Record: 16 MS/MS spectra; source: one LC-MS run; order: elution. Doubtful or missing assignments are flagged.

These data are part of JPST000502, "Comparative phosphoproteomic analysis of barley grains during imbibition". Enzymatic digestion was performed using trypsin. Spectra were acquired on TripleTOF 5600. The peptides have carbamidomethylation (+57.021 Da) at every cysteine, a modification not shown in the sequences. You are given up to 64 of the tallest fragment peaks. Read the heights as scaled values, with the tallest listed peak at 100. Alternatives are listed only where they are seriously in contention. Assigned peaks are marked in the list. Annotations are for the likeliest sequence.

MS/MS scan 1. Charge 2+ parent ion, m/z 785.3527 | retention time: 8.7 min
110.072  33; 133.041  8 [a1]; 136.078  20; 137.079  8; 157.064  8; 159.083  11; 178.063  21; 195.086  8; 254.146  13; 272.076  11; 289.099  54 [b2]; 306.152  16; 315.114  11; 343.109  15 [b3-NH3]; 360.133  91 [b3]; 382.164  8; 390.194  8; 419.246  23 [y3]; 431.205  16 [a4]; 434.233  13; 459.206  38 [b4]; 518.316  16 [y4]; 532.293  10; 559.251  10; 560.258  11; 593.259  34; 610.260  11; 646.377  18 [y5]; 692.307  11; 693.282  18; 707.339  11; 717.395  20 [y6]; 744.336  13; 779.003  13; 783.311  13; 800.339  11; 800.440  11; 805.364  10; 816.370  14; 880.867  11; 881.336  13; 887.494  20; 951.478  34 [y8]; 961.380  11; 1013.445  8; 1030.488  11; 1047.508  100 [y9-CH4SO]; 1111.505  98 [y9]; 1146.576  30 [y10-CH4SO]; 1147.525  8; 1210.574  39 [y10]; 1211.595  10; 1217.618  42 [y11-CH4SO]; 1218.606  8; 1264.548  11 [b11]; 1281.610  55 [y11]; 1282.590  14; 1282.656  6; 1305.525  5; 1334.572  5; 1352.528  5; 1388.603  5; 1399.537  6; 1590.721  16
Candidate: CQAVCSM[Oxidation]AQVIMR (confident, 99%)
Error: -1.5 ppm

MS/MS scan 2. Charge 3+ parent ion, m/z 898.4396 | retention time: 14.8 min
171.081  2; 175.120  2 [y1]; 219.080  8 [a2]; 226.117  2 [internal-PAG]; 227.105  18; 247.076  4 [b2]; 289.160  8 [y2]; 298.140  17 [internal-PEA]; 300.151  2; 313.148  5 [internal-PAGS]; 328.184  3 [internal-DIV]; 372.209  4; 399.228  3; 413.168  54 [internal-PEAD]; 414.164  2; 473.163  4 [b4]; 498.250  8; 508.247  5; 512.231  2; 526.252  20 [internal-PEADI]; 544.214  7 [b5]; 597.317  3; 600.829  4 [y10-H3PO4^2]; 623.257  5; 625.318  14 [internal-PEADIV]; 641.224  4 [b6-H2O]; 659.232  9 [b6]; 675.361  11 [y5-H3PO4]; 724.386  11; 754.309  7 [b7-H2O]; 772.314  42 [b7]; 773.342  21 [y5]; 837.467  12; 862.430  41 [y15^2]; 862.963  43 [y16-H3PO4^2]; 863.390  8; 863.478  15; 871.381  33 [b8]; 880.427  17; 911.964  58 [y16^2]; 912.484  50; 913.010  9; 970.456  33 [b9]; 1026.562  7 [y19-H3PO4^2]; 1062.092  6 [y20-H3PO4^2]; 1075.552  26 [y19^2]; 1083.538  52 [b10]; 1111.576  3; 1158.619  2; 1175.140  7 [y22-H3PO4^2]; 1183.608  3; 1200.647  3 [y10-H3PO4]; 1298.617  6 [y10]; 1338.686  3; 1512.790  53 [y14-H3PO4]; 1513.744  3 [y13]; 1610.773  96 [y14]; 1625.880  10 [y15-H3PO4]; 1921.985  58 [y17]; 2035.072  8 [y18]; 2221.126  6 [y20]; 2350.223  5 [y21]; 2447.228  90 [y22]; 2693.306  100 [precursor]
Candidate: DMPEADIVVLPAGSPVTLDFRT[Phospho]NR (fairly confident, 95%)
Error: +1.4 ppm

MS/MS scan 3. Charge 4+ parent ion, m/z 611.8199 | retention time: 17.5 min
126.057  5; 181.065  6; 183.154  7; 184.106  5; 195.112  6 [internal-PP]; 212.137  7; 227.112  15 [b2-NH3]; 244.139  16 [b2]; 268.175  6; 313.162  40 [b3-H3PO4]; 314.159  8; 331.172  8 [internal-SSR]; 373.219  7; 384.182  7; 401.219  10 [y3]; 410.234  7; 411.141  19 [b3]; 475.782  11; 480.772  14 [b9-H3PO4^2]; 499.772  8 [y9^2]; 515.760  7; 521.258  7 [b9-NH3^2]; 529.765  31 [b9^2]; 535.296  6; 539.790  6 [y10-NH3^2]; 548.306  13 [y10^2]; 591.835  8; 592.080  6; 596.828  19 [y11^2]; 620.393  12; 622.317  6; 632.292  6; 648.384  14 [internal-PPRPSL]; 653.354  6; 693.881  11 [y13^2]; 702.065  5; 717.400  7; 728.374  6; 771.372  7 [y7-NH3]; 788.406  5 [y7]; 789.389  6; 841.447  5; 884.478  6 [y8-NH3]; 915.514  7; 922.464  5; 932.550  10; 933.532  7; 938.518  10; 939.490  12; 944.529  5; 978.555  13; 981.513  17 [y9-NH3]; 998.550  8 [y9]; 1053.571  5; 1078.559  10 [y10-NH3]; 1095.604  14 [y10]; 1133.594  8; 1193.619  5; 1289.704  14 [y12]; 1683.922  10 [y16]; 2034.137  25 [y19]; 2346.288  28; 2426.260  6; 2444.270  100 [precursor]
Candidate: SRS[Phospho]PPRPSLPPPPPIGSSRPER (fairly confident, 85%)
Error: +0.8 ppm

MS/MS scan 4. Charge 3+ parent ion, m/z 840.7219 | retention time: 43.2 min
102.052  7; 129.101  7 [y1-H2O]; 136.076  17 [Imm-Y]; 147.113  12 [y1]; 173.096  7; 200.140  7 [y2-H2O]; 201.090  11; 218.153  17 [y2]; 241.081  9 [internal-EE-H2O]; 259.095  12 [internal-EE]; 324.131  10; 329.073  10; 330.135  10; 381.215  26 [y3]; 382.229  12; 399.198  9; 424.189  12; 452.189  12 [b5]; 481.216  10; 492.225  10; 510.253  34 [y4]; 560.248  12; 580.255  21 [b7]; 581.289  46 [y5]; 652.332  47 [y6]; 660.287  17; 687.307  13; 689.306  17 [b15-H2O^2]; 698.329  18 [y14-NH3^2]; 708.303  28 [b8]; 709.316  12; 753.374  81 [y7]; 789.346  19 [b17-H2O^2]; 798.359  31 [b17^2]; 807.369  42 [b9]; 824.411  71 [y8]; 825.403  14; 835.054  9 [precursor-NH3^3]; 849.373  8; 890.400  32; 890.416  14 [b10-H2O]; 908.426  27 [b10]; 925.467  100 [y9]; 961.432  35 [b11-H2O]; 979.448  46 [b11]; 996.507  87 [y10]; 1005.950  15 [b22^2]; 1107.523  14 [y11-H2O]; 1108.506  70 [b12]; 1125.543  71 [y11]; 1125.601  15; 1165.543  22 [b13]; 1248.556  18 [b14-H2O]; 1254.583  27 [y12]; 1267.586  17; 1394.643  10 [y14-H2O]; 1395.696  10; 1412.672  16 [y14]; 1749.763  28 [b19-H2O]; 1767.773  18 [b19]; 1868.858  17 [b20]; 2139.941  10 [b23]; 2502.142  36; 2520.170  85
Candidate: DAGAHGAQVTAEGTEEATATAAEYAK (confident, 99%)
Error: +1.1 ppm

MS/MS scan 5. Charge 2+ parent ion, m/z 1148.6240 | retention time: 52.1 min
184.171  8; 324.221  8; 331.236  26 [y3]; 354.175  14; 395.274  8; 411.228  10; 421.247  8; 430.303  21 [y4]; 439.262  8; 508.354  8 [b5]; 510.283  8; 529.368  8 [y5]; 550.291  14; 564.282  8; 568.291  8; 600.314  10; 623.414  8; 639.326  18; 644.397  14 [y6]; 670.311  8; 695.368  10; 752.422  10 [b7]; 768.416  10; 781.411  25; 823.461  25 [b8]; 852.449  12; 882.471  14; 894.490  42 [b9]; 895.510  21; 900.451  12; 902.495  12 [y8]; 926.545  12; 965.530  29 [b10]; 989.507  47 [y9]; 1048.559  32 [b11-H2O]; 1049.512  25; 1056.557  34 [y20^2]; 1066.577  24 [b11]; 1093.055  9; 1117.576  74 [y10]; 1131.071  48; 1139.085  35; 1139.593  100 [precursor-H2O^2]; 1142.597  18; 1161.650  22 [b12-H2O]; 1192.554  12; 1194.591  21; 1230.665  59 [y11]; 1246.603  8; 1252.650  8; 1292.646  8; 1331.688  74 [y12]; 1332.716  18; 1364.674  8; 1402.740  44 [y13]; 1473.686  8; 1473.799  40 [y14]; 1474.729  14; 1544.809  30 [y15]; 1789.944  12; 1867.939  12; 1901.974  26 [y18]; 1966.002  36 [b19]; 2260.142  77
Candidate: LAPILDEAAATLQSEEDVVIAK (fairly confident, 90%)
Error: +5.4 ppm

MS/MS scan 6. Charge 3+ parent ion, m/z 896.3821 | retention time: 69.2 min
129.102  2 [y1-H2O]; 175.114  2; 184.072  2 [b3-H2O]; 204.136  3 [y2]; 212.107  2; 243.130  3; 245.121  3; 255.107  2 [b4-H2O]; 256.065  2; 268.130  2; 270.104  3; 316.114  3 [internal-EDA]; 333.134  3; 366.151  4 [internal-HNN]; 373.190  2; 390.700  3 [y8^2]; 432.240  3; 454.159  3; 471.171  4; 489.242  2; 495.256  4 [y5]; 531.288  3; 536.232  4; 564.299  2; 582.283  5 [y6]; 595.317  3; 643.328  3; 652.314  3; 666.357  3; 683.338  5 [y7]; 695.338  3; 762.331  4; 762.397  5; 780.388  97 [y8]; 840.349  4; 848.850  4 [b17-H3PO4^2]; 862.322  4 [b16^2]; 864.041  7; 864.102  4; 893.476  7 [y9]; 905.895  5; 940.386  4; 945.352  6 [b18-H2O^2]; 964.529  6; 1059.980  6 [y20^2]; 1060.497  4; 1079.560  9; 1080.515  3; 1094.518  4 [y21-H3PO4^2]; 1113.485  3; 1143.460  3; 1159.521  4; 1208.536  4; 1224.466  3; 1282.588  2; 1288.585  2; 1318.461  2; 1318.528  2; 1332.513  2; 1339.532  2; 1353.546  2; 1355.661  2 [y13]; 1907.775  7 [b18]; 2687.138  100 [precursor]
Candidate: GGSAES[Phospho]PDSVHNNFEDALPTSGSFGK (leaning, 80%); else GGS[Phospho]AESPDSVHNNFEDALPTSGSFGK (doubtful, 5%)

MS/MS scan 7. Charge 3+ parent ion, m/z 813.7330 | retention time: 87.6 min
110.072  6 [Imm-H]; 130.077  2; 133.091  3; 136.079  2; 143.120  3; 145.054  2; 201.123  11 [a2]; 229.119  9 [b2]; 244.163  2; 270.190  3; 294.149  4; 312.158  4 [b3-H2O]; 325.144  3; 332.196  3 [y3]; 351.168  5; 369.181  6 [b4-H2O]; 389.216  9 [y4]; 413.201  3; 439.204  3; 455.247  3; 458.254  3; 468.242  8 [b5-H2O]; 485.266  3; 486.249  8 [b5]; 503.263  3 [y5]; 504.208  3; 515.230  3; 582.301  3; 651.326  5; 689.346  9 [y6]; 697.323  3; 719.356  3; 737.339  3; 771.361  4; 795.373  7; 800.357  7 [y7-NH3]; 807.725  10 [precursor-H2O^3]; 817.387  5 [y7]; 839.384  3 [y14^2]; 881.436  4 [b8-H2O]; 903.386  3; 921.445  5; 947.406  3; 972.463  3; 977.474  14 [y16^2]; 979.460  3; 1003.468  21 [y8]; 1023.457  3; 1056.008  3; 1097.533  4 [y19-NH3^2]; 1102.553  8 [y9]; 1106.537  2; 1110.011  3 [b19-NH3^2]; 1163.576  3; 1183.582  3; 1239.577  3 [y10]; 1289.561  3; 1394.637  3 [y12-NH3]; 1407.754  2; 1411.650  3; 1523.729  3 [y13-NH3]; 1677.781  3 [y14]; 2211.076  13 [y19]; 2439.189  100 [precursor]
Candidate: EVTGVLYHEATHVWQWNGQGK (confident, 99%)
Error: +0.2 ppm

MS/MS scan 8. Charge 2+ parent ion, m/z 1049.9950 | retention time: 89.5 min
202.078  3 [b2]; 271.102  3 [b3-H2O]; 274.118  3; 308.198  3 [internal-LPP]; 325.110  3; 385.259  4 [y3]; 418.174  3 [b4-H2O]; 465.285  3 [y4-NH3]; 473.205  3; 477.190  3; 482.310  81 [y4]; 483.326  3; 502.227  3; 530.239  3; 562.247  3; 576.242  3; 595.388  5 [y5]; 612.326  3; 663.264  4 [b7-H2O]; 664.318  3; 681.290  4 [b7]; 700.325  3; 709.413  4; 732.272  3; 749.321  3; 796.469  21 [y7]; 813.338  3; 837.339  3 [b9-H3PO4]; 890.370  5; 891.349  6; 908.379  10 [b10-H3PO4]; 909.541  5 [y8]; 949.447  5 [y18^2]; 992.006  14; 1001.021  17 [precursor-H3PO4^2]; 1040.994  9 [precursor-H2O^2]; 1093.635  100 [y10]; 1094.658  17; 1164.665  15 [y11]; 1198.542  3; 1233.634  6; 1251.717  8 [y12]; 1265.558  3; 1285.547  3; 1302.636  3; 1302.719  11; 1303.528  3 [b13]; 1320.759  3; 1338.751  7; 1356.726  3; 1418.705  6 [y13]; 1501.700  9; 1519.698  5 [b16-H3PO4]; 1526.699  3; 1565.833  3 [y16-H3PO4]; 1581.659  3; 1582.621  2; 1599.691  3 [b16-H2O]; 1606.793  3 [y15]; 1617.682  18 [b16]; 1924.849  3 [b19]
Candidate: NSSFGSTS[Phospho]SAPSLSNLPPIR (tentative, 45%); else NSSFGS[Phospho]TSSAPSLSNLPPIR (doubtful, 30%); else NSSFGST[Phospho]SSAPSLSNLPPIR (doubtful, 10%)

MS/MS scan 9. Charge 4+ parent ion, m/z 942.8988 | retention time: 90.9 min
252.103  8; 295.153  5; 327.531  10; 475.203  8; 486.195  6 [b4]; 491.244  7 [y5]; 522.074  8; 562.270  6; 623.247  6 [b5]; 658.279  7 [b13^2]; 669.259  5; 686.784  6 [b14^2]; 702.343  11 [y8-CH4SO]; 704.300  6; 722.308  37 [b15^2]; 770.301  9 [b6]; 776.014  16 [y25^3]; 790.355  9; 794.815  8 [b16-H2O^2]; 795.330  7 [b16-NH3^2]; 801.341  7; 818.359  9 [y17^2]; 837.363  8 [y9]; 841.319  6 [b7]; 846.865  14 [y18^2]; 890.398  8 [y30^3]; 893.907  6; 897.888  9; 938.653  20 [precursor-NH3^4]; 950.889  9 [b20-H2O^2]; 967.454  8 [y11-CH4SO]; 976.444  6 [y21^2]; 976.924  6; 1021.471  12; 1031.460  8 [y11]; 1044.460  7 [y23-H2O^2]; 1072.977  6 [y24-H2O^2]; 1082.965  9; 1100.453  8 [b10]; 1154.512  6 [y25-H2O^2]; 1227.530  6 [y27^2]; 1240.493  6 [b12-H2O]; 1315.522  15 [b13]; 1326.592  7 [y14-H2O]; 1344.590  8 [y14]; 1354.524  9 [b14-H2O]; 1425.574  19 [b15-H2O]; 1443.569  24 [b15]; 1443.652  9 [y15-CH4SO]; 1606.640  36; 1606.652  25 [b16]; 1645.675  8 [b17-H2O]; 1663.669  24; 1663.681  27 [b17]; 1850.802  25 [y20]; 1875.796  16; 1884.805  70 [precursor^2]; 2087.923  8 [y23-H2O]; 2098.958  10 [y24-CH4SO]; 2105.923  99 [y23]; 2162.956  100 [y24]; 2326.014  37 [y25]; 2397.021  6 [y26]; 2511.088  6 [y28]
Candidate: DNQQHM[Oxidation]ATGTGTGGAYGPGTGTGGAYGQQGHAGM[Oxidation]AGTGEK (fairly confident, 90%)
Error: -7.0 ppm

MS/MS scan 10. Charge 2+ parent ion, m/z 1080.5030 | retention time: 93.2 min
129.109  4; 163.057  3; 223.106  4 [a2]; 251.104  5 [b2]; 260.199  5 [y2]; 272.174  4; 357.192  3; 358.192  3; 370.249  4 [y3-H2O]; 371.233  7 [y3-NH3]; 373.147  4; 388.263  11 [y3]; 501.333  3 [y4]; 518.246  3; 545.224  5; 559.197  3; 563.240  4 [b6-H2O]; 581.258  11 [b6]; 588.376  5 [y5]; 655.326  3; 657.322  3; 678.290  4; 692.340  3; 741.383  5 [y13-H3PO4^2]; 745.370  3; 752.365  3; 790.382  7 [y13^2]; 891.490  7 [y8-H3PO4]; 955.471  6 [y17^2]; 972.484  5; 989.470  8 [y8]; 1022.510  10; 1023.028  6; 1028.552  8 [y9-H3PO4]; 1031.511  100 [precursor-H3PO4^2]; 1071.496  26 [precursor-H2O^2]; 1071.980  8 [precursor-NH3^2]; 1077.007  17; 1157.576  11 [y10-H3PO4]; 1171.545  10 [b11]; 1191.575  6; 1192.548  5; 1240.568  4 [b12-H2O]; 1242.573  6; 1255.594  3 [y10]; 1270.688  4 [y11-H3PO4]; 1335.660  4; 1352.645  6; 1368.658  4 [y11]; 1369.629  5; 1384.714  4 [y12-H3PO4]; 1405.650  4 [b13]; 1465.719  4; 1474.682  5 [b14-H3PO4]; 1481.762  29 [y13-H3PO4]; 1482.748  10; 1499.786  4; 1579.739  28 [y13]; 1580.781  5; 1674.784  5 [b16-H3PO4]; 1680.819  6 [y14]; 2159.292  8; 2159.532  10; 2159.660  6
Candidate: SYASATPNLEHSFS[Phospho]SIQLK (fairly confident, 90%); else SYASATPNLEHS[Phospho]FSSIQLK (doubtful, 5%)
Error: -1.0 ppm

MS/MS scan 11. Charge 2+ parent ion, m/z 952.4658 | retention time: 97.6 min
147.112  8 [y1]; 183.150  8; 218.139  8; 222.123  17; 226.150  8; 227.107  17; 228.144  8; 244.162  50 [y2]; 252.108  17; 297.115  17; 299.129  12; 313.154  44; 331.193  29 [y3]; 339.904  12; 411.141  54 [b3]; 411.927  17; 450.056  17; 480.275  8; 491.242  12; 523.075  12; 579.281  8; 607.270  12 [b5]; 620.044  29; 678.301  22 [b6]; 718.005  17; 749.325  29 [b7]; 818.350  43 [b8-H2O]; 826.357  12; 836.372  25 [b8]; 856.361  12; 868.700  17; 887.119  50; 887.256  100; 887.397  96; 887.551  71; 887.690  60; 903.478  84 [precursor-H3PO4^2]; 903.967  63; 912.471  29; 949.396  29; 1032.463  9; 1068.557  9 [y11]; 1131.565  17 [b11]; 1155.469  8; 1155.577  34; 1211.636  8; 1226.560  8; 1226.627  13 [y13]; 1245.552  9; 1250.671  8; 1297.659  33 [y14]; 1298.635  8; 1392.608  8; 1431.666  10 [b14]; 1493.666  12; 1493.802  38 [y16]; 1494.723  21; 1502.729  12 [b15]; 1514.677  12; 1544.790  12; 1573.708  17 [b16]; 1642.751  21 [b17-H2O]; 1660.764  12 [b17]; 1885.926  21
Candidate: S[Phospho]RSPVAASPVVNGEAASPK (fairly confident, 95%); else SRS[Phospho]PVAASPVVNGEAASPK (doubtful, 5%)
Error: -1.6 ppm

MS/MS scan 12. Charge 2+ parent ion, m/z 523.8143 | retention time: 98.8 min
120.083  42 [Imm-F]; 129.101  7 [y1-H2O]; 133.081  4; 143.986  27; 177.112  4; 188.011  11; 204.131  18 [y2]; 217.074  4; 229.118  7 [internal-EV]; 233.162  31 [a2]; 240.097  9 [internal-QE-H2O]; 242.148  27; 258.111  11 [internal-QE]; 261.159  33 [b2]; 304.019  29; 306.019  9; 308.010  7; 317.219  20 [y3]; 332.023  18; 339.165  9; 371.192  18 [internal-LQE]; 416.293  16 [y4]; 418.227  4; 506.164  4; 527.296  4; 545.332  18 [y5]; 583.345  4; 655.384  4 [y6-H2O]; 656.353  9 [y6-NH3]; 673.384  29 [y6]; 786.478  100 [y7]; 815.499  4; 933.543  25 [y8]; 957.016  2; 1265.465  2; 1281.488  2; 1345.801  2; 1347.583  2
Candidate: LFLQEVLGK (confident, 99%)
Error: -3.0 ppm

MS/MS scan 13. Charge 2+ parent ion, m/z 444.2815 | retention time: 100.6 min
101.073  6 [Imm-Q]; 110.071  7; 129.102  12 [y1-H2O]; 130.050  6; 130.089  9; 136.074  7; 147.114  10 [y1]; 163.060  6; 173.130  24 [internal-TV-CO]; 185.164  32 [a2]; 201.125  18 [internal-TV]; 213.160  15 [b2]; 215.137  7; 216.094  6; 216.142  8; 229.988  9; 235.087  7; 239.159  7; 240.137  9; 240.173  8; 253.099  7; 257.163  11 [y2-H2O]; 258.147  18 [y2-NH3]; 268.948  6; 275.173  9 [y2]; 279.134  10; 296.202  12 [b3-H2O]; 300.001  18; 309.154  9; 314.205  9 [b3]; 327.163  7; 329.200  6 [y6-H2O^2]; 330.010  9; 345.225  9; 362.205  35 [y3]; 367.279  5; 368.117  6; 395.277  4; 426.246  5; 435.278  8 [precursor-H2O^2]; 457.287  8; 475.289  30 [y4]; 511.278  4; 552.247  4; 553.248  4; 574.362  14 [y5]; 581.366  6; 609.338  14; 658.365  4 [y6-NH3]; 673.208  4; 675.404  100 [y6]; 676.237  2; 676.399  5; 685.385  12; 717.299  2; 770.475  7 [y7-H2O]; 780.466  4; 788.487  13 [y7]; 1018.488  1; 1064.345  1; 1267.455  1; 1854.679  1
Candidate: VLTVISQK (confident, 99%)
Error: -0.4 ppm

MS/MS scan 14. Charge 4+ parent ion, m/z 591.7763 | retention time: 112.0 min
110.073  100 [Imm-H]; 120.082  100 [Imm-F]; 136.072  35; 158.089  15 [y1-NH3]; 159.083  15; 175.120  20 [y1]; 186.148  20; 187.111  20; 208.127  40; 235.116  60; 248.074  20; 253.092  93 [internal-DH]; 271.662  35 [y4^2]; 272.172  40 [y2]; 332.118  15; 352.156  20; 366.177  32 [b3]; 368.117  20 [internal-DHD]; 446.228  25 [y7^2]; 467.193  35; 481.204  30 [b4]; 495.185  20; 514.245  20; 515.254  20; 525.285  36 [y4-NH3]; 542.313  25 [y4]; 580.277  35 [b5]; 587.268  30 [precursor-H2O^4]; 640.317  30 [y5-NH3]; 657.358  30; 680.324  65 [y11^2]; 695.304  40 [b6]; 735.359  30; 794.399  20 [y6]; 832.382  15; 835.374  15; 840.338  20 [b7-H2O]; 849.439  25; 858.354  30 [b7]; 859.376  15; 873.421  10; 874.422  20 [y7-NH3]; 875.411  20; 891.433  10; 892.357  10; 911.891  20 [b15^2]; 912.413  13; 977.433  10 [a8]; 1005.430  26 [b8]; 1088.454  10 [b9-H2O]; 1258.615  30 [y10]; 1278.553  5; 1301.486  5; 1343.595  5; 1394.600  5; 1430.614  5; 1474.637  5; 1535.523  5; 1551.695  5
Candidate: LDHDVDYFTTEHPHDNRPR (confident, 99%)
Error: +3.5 ppm

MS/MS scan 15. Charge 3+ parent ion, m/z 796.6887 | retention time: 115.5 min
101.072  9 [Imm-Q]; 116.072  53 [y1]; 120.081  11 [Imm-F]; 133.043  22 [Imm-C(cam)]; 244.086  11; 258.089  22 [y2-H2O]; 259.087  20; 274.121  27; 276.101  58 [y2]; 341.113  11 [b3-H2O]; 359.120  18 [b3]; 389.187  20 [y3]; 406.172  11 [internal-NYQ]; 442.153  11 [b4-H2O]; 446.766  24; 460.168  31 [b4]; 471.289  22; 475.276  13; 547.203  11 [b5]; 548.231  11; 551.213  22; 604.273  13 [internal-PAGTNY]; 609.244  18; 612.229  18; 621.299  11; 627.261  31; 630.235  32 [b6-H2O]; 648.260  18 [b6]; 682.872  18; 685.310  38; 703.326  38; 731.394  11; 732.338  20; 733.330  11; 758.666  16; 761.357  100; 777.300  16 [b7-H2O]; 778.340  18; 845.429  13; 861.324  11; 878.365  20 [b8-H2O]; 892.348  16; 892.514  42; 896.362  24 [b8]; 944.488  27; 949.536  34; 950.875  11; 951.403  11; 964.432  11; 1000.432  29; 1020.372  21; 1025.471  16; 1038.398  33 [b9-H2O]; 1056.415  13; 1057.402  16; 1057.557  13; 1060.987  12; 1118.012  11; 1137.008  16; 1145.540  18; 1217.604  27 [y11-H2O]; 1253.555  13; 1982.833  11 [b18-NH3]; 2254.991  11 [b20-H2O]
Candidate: DDQTSTFTCPAGTNYQIVLCP (fairly confident, 90%)
Error: +1.4 ppm

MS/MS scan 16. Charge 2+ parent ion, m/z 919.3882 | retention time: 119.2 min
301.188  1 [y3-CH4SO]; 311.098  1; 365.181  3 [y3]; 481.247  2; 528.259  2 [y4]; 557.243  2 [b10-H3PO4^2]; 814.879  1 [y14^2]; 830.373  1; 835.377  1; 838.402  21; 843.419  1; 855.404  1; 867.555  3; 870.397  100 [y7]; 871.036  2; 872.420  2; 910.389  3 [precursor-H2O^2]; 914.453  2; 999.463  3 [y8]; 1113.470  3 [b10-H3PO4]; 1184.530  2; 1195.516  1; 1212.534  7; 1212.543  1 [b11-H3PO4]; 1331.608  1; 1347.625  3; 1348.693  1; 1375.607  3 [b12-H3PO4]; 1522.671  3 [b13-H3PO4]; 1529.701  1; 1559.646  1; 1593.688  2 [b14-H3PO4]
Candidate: [Acetyl]-S[Phospho]TAEATREENVYM[Oxidation]AK (fairly confident, 90%); else [Acetyl]-STAEAT[Phospho]REENVYM[Oxidation]AK (doubtful, 5%)
Error: +0.9 ppm